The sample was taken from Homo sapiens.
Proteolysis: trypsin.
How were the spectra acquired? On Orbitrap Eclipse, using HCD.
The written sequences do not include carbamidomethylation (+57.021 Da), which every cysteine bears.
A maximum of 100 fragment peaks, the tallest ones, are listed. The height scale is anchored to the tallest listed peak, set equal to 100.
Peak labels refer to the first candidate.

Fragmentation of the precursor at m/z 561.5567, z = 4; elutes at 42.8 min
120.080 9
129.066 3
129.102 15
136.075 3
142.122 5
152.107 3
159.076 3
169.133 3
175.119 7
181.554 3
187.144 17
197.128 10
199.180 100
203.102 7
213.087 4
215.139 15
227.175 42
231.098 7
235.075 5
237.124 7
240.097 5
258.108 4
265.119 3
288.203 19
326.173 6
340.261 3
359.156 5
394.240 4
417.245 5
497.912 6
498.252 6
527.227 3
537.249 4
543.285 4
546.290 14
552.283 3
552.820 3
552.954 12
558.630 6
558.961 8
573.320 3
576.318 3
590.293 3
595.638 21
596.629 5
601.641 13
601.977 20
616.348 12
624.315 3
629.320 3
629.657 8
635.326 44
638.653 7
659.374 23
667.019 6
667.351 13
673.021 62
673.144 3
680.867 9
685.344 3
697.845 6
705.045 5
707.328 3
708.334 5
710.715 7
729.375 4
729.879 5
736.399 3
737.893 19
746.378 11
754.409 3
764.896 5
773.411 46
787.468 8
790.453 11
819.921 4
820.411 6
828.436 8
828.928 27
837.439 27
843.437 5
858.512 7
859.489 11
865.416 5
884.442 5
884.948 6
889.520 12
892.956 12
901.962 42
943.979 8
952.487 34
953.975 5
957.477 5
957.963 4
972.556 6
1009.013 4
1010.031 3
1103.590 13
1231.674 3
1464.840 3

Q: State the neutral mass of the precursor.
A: The expression (m/z − 1.00728) × 4 evaluates to 2242.198 Da.

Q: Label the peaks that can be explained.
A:
- y1, 175.119
- y2, 288.203
- y3, 417.245
- y4, 546.290
- y5, 659.374
- y6, 787.468
- y6 2+, 394.240
- y7, 858.512
- y8, 972.556
- y9, 1103.590
- y10, 1231.674
- y10 2+, 616.348
- y11 2+, 680.867
- y12 2+, 737.893
- y13 2+, 773.411
- y14 2+, 837.439
- y14 3+, 558.630
- y15 2+, 901.962
- y15 3+, 601.641
- y16 2+, 952.487
- y16 3+, 635.326
- y17 2+, 1009.013
- y17 3+, 673.021
- y18 3+, 710.715
- b2, 227.175
- b3, 340.261
- y9-H2O 2+, 543.285
- y12-NH3 2+, 729.375
- y13-NH3 2+, 764.896
- y14-H2O 2+, 828.436
- y14-NH3 2+, 828.928
- y15-H2O 2+, 892.956
- y16-NH3 2+, 943.979
- a2, 199.180
- internal-LT-CO, 187.144
- internal-LT-H2O, 197.128
- internal-TE-CO, 203.102
- internal-TE-H2O, 213.087
- internal-LT, 215.139
- internal-TE, 231.098
- internal-EQ-H2O, 240.097
- internal-EQ, 258.108
- internal-TEQ, 359.156
- y14 3+ M+1, 558.961
- y15 3+ M+1, 601.977
- y12-NH3 2+ M+1, 729.879

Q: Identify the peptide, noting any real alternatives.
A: IILTEQANEKMNAKLEELR [near certain, 99%]

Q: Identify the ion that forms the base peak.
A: The peak at m/z 199.180 belongs to a2, i.e. the first 2 residues (II), charge 1+, minus CO.

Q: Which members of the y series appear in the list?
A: y1, y2, y3, y4, y5, y6, y7, y8, y9, y10, y11, y12, y13, y14, y15, y16, y17 and y18.

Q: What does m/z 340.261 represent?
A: m/z 340.261 = b3; the first 3 residues (IIL), charge 1+.

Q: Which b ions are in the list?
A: b2 and b3.